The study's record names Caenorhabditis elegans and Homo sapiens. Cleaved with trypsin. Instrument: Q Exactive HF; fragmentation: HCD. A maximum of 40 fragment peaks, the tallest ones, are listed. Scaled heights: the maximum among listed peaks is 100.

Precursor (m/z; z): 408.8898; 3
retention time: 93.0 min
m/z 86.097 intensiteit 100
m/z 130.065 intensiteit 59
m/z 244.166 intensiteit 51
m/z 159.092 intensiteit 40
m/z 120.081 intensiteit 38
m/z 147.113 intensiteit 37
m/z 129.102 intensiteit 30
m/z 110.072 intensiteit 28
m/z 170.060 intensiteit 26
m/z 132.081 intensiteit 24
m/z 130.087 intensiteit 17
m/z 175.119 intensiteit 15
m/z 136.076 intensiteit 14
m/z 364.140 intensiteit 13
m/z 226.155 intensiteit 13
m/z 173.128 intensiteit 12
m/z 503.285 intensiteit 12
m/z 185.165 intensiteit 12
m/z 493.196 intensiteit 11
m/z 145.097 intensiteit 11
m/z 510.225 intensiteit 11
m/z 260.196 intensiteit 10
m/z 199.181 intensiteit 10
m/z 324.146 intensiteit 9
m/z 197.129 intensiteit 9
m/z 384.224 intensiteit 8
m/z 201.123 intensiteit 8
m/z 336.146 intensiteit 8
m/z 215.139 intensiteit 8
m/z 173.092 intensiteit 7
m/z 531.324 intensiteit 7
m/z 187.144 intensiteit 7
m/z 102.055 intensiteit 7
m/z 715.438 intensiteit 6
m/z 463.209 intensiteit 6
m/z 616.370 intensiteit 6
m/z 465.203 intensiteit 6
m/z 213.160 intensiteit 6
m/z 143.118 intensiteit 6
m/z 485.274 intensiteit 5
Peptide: WWHVLTGTPK
Probability correct: 99%
Alternatives: none close
Formula: C60H85N15O13; Precursor error: +2.0 ppm; Backbone bonds with an ion: 5 of 9; Neutral mass: 1223.648 Da; Stretches of unproven order: W1-H3, T6-T8
Identified fragments: 147.113 -> y1, 244.166 -> y2, 503.285 -> y5, 616.370 -> y6, 715.438 -> y7, 510.225 -> b3, 129.102 -> y1-H2O, 130.087 -> y1-NH3, 226.155 -> y2-H2O, 384.224 -> y4-H2O, 485.274 -> y5-H2O, 185.165 -> int. VL-CO, 187.144 -> int. LT-CO, 197.129 -> int. LT-H2O, 213.160 -> int. VL, 215.139 -> int. LT, 324.146 -> int. WH, 86.097 -> immonium L/I, 110.072 -> immonium H, 159.092 -> immonium W